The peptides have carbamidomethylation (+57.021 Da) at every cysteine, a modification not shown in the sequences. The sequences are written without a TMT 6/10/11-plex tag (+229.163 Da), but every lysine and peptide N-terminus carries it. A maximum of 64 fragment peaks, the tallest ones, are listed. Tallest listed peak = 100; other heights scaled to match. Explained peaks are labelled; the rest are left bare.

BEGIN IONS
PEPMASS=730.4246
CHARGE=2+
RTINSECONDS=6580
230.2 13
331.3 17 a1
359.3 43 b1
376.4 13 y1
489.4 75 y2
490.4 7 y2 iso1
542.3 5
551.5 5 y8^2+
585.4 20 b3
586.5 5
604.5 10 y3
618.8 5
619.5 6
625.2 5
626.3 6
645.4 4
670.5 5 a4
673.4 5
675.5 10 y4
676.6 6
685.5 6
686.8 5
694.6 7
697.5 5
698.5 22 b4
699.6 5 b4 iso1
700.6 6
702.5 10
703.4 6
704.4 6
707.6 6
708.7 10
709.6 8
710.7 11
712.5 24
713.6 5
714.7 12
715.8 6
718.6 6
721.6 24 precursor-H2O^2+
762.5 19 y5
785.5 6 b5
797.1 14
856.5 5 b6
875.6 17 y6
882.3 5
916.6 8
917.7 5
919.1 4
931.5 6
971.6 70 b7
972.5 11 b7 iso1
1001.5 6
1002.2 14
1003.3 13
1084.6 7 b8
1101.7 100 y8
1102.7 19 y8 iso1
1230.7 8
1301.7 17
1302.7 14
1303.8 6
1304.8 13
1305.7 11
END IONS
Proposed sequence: EPEISADLK (prob. 99%)
Monoisotopic mass: 1458.8336 Da | Precursor error: +0.7 ppm | Share of listed intensity explained: 60% | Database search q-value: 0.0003 | Protein match: Exocrine gland secreted peptide 18 (Esp18, A8R0V1) | Location: 31-39 | Neutral mass: 1458.835 Da | Stretches of unproven order: P2-E3

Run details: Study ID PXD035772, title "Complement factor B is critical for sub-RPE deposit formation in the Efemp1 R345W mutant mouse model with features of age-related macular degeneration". Organism(s): Mus musculus. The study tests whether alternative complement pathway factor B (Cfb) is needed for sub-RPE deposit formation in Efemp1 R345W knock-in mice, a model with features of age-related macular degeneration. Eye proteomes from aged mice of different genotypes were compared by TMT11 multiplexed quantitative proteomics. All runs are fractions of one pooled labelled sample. Proteolytic enzyme: trypsin. Setup: Orbitrap Fusion Lumos, CID. Low-resolution MS/MS; allow 0.5 m/z on fragment masses.